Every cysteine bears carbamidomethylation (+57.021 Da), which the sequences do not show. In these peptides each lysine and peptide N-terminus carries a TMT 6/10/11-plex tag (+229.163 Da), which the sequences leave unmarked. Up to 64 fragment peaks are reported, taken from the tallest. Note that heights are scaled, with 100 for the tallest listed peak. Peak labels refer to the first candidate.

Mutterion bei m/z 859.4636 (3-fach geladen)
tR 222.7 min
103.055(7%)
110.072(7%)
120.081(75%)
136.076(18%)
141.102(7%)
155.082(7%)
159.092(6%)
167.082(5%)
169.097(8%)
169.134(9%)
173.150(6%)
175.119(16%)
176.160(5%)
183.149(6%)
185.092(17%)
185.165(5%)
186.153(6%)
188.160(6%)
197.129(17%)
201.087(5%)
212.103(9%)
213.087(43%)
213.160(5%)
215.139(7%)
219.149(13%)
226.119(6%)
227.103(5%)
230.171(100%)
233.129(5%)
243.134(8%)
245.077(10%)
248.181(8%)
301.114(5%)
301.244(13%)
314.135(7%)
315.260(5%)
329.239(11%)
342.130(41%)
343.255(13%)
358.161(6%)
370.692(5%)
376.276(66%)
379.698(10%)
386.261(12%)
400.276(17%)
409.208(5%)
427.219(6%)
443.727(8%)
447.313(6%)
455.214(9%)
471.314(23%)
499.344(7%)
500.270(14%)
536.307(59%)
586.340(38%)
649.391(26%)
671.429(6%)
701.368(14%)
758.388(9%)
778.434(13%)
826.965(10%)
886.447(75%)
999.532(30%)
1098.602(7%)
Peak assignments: 376.276 y1, 536.307 y2, 649.391 y3, 778.434 y4, 343.255 b1, 400.276 b2, 471.314 b3, 586.340 b4, 701.368 b5, 758.388 b6, 886.447 b7, 999.532 b8, 1098.602 b9, 315.260 a1, 169.134 int VP-CO, 185.092 int PD-CO, 185.165 int LV-CO, 197.129 int VP, 213.087 int PD, 213.160 int LV, 215.139 int EI-CO, 243.134 int EI, 245.077 int DE, 301.114 int N[+0.9840]GQ, 342.130 int PDE, 358.161 int DEI, 455.214 int PDEI, 120.081 Imm-F, 230.171 whole tag
Shortlist:
- LGADN[+0.9840]GQLVFVPDEIEICK, 99%
Calculated monoisotopic mass: 2575.3609 Da
Precursor error: +3.1 ppm
Intensity explained: 73%
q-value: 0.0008
Protein match: Blue (type 1) copper domain-containing protein (EMIHUDRAFT_417113, R1B8S7)
Species: Emiliania huxleyi
Measured neutral mass: 2575.369 Da

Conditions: Sample origin: Emiliania huxleyi. Proteins were proteolysed with trypsin. Fragment spectra were generated by HCD and measured on Q Exactive HF.